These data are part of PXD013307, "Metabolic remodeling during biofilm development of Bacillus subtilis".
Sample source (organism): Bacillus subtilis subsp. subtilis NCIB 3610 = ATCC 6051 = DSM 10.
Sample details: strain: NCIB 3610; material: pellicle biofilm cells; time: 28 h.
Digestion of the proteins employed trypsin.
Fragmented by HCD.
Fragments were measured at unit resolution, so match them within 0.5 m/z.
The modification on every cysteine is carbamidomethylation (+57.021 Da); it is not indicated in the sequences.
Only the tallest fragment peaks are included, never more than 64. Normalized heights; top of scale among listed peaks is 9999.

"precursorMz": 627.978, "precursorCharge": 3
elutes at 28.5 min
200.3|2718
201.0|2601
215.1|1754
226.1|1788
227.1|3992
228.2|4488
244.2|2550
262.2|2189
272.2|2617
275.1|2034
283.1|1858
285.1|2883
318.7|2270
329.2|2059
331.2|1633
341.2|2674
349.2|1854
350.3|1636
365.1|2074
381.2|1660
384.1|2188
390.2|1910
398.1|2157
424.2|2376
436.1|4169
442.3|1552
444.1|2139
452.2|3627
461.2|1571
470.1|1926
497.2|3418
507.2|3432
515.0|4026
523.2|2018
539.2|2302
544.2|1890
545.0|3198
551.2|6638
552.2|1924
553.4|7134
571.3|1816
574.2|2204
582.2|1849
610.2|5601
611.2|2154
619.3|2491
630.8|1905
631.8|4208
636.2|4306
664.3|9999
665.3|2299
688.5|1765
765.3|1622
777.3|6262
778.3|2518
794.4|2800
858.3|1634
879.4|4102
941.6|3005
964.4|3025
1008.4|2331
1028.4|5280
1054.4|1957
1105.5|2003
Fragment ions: 262.2 y2 | 318.7 y6++ | 349.2 y3 | 436.1 y4 | 452.2 b4 | 507.2 y5 | 551.2 b5 | 552.2 b5 isotope | 553.4 y10++ | 610.2 y11++ | 636.2 y6 | 664.3 b6 | 665.3 b6 isotope | 688.5 b12++ | 765.3 y7 | 777.3 b7 | 778.3 b7 isotope | 879.4 y8 | 1008.4 y9 | 1105.5 y10
Candidate sequences:
- SVQHVLLPENEEASSDK: secure, 99%
Molecular formula: C79H128N22O31
Theoretical neutral mass: 1880.9116 Da
Share of listed intensity explained: 41%
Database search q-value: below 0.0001
Source protein: Sensor histidine kinase CssS (cssS, O32193)
Species: Bacillus subtilis
Neutral mass: 1880.912 Da